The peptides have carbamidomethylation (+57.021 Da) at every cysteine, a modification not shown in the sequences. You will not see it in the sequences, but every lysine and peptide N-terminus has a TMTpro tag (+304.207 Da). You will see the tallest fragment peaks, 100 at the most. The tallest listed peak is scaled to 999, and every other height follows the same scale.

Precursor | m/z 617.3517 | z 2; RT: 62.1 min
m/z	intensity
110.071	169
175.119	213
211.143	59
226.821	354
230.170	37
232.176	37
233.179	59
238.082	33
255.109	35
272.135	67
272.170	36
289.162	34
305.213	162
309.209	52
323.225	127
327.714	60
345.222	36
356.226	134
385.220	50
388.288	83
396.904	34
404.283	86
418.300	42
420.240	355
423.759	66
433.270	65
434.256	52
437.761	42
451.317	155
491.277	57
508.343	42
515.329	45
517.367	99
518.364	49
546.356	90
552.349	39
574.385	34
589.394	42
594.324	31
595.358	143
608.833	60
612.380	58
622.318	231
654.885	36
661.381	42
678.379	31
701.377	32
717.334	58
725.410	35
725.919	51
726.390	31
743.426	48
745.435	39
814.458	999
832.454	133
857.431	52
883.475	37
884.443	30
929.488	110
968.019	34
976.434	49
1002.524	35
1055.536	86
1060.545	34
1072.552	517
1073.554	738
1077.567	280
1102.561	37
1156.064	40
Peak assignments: y7 814.458 | b1 420.240 | b3 622.318 | y1 175.119 | intact tag 305.213 | y5-17 595.358 | b5 832.454 | y2-17 272.135 | p-17(2+) 608.833 | y5 612.380 | b2 491.277 | y3-17 385.220 | y6 743.426 | y4 515.329 | y2 289.162 | y6-17 726.390 | a3 594.324
Candidate sequences: {"N(deam)AMPLLNR": 0.99}
Formula: C47[13C]7H93N13[15N]2O15S | Monoisotopic mass: 1232.6872 Da | Mass error: +1.3 ppm | Matched intensity: 37% | Cleavages seen: 7 of 7 | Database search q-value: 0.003 | Order not shown by the fragments: none

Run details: The peptides come from proteins digested with trypsin. Tandem mass spectra were obtained on Orbitrap Fusion Lumos.